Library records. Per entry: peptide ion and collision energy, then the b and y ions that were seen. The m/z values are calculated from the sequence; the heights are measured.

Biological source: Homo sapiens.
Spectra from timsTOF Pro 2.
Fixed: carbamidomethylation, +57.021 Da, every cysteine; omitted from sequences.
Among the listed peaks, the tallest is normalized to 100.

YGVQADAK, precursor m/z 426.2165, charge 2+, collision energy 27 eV
<p m="221.092" h="48"/> [b2]
<p m="404.214" h="46"/> [y4]
<p m="519.256" h="44"/> [b5]
<p m="532.273" h="51"/> [y5]
<p m="631.341" h="29"/> [y6]
<p m="688.362" h="100"/> [y7]
<p m="705.320" h="30"/> [b7]

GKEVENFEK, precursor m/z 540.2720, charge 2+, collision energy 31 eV
<p m="315.166" h="63"/> [b3]
<p m="414.235" h="42"/> [b4]
<p m="423.224" h="29"/> [y3]
<p m="537.267" h="100"/> [y4]
<p m="543.277" h="26"/> [b5]
<p m="657.320" h="12"/> [b6]
<p m="666.309" h="54"/> [y5]
<p m="765.378" h="35"/> [y6]
<p m="804.389" h="36"/> [b7]
<p m="894.420" h="69"/> [y7]
<p m="933.431" h="25"/> [b8]

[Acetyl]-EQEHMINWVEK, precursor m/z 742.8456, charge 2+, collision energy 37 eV
<p m="276.155" h="100"/> [y2]
<p m="375.224" h="48"/> [y3]
<p m="561.303" h="60"/> [y4]
<p m="810.345" h="37"/> [b6]
<p m="1110.467" h="62"/> [b8]
<p m="1209.536" h="26"/> [b9]
<p m="1338.578" h="21"/> [b10]

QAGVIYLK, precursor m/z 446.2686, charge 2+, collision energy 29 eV
<p m="260.197" h="83"/> [y2]
<p m="423.260" h="65"/> [y3]
<p m="536.344" h="41"/> [y4]
<p m="635.413" h="40"/> [y5]
<p m="692.434" h="100"/> [y6]
<p m="745.424" h="64"/> [b7]
<p m="763.471" h="55"/> [y7]

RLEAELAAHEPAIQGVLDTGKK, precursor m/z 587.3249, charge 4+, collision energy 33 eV
<p m="392.222" h="61"/> [b7++]
<p m="399.235" h="49"/> [b3]
<p m="427.740" h="42"/> [b8++]
<p m="433.277" h="54"/> [y4]
<p m="470.272" h="23"/> [b4]
<p m="496.270" h="52"/> [b9++]
<p m="548.304" h="100"/> [y5]
<p m="560.791" h="48"/> [b10++]
<p m="599.315" h="29"/> [b5]
<p m="609.317" h="29"/> [b11++]
<p m="613.859" h="33"/> [y12++]
<p m="644.836" h="70"/> [b12++]
<p m="661.388" h="28"/> [y6]
<p m="701.378" h="36"/> [b13++]
<p m="712.399" h="39"/> [b6]
<p m="765.407" h="38"/> [b14++]
<p m="783.436" h="31"/> [b7]
<p m="793.918" h="41"/> [b15++]
<p m="817.478" h="46"/> [y8]
<p m="843.452" h="68"/> [b16++]
<p m="854.473" h="25"/> [b8]
<p m="945.536" h="35"/> [y9]
<p m="991.532" h="49"/> [b9]
<p m="1120.575" h="40"/> [b10]

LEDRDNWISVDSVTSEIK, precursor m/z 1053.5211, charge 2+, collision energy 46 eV
<p m="629.289" h="100"/> [b5]
<p m="763.420" h="69"/> [y7]
<p m="878.447" h="34"/> [y8]
<p m="929.411" h="55"/> [b7]
<p m="1343.623" h="69"/> [b11]
<p m="1529.723" h="69"/> [b13]

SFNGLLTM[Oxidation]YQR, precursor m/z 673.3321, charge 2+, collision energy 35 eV
<p m="303.178" h="50"/> [y2]
<p m="466.241" h="49"/> [y3]
<p m="519.256" h="36"/> [b5]
<p m="613.276" h="37"/> [y4]
<p m="714.324" h="47"/> [y5]
<p m="827.408" h="100"/> [y6]
<p m="940.492" h="29"/> [y7]
<p m="997.514" h="22"/> [y8]
<p m="1111.556" h="45"/> [y9]
<p m="1171.545" h="35"/> [b10]
<p m="1258.625" h="47"/> [y10]

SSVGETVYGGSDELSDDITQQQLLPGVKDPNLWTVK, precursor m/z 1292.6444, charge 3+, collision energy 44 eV
<p m="460.204" h="56"/> [b5]
<p m="660.320" h="9"/> [b7]
<p m="677.380" h="100"/> [y12++]
<p m="823.383" h="23"/> [b8]
<p m="1139.485" h="49"/> [b12]
<p m="1381.612" h="8"/> [b14]
<p m="1510.223" h="83"/> [b29++]
<p m="1527.275" h="61"/> [y28++]
<p m="1608.807" h="55"/> [y29++]

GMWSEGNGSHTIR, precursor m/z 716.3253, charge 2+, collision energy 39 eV
<p m="375.149" h="77"/> [b3]
<p m="462.181" h="40"/> [b4]
<p m="526.310" h="80"/> [y4]
<p m="648.245" h="71"/> [b6]
<p m="670.363" h="67"/> [y6]
<p m="784.406" h="100"/> [y7]
<p m="841.427" h="88"/> [y8]
<p m="970.470" h="70"/> [y9]
<p m="1043.400" h="76"/> [b10]
<p m="1057.502" h="33"/> [y10]
<p m="1243.581" h="42"/> [y11]
<p m="1257.532" h="82"/> [b12]